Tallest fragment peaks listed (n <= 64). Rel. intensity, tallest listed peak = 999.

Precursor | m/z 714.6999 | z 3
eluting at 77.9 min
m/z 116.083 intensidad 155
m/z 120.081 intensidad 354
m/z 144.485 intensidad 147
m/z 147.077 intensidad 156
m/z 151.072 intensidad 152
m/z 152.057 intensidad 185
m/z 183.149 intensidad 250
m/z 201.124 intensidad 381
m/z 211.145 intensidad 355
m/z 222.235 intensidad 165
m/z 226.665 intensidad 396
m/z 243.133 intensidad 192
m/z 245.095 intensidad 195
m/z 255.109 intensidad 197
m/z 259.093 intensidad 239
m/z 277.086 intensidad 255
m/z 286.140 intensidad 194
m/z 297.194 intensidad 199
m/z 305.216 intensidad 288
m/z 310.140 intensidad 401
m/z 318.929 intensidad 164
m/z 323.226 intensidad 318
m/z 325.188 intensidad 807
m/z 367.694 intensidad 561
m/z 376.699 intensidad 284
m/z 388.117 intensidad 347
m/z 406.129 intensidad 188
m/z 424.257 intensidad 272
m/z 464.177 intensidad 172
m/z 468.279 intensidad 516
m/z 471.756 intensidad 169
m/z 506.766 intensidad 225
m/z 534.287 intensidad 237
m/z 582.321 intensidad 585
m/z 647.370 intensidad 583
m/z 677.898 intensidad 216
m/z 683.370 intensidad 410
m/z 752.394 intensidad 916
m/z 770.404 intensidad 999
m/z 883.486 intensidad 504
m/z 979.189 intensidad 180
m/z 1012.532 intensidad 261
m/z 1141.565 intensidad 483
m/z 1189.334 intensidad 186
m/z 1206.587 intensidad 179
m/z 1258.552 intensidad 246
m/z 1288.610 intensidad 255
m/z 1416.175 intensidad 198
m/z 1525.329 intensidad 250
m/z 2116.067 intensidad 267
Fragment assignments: b1+ = 468.279 | b2+ = 582.321 | b3+ = 683.370 | b4+ = 770.404 | b5+ = 883.486 | b6+ = 1012.532 | b7+ = 1141.565 | b8+ = 1288.610 | b4-H2O+ = 752.394 | int VAD = 286.140 | int PLN = 325.188 | int EEM(ox)-H2O = 388.117 | int EEM(ox) = 406.129 | int PLNV = 424.257 | whole tag = 305.216
Match: (tmtpro)-YNTSIEEM(ox)PLNVADLI (near certain, 99%)
PTMs: a TMTpro tag on the N-terminus and oxidation on M8 | Molecular formula: C88[13C]7H153N19[15N]2O32S | Theoretical neutral mass: 2141.0887 Da | Error: -5.0 ppm | Intensity explained: 44% | Backbone bonds with an ion: 8 of 15 | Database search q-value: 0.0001 | Protein match: Eukaryotic initiation factor 4A-I (EIF4A1, P60842) | Protein's organism: Homo sapiens | Peptide ends: one end was not made by the enzyme | Order not fixed by the main ion series: P9-I16

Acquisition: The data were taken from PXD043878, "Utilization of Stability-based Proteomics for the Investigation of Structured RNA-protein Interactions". Species sampled: Homo sapiens. Experimental condition: strain: LNCaP; material: nuclear lysate. The protein sample was treated with trypsin for digestion. The measurements used Orbitrap Exploris 480 as the mass spectrometer and HCD for fragmentation.